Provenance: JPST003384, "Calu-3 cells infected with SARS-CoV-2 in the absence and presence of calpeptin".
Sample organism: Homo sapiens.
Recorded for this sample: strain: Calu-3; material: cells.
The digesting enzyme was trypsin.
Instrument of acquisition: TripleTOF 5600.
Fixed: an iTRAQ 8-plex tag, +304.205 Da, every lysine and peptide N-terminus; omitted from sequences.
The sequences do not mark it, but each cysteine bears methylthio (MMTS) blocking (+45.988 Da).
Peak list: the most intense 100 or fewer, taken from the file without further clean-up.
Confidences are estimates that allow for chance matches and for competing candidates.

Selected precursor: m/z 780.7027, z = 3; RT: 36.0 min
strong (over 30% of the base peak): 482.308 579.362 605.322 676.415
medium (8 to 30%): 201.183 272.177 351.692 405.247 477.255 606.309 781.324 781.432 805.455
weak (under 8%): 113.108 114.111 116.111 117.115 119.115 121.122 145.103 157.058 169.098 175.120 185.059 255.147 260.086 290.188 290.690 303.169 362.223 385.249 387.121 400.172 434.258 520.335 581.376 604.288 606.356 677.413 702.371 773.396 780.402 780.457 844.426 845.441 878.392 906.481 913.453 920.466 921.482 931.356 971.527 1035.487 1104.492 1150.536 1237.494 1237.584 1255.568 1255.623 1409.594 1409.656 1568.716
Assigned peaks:
175.120: y1 +R
272.177: y2 +P
385.249: y3 +L
482.308: y4 +P
579.362: y5 +P
290.188: y5^2+
676.415: y6 +P
805.455: y7 +E
920.466: y8 +D
1150.536: y10 +DD
1237.584: y11 +S
1409.594: y13 +GD
477.255: b2 +GD
605.322: b3 +Q
702.371: b4 +P
773.396: b5 +A
255.147: y2-NH3
913.453: b7-H2O
169.098: internal PA
260.086: internal SGD
405.247: internal PPPL
113.108: tag reporter
114.111: tag reporter
116.111: tag reporter
117.115: tag reporter
119.115: tag reporter
121.122: tag reporter
677.413: y6 iso1
Best candidate: GDQPAASGDSDDDEPPPLPR
Estimated probability: 99%
Calculated mass: 2339.0820 Da
Mass error: +1.8 ppm
Protein's organism: Homo sapiens